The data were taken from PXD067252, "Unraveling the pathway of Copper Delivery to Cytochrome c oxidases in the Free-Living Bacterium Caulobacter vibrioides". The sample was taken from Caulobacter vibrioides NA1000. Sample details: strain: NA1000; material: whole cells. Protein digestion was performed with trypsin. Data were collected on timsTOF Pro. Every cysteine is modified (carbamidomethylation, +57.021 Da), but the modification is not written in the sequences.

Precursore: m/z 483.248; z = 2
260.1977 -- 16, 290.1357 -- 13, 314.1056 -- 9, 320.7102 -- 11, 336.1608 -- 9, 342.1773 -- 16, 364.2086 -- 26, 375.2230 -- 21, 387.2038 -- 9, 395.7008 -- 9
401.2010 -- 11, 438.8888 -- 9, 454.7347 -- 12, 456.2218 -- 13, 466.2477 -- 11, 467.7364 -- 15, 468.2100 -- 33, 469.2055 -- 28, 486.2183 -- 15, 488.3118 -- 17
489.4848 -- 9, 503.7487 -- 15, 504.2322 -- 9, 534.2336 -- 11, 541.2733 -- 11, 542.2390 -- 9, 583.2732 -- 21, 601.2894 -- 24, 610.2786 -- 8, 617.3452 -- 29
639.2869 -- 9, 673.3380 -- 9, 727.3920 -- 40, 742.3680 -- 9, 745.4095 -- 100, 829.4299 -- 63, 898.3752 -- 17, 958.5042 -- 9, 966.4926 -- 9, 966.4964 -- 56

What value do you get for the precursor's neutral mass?
With 1.00728 as the proton mass, (m/z − 1.00728) × 2 = 964.481 Da.

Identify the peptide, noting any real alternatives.
1. GYQELDLK	0.99

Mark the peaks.
745.4095 [y6], 727.3920 [y6-H2O], 617.3452 [y5], 364.2086 [y6-H2O 2+], 375.2230 [y3], 488.3118 [y4], 260.1977 [y2], 486.2183 [internal QELD], 454.7347 [y7 2+]

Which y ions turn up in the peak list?
y2, y3, y4, y5, y6 and y7.

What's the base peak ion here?
The signal at m/z 745.4095 is annotated y6: the last 6 residues (QELDLK), charge 1+.

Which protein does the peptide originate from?
TonB-dependent receptor (CCNA_00138, A0A0H3C625), residues 192 to 199.

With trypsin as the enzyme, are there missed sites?
No.